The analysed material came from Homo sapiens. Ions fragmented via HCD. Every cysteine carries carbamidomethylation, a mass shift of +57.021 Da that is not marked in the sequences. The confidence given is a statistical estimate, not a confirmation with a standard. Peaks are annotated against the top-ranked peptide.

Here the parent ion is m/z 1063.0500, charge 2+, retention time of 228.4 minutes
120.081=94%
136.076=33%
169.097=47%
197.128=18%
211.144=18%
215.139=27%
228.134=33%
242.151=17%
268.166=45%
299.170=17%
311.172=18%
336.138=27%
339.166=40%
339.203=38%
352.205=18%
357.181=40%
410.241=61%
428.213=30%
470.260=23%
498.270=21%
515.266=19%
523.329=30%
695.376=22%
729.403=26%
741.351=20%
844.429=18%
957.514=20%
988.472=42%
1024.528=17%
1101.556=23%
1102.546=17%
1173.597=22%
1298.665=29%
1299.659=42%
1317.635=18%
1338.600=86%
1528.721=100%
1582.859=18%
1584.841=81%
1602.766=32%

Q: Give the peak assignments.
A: y13-17 = 1528.721; b5 = 410.241; b2 = 169.097; b3 = 268.166; y8 = 988.472; b4 = 339.203; Y immonium = 136.076; y14 = 1602.766; b6 = 523.329; y9 = 1101.556; b8 = 695.376; y4 = 498.270; y11 = 1317.635; b11 = 1024.528; internal-AVA = 242.151

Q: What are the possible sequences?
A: PAVAALGDLTDLPTYEHIQT
Posterior probability: 99%

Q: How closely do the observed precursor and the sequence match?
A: The m/z should be 1063.0442 in theory, so the error is +5.4 ppm.

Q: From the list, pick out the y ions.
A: y4, y8, y9, y11 and y14.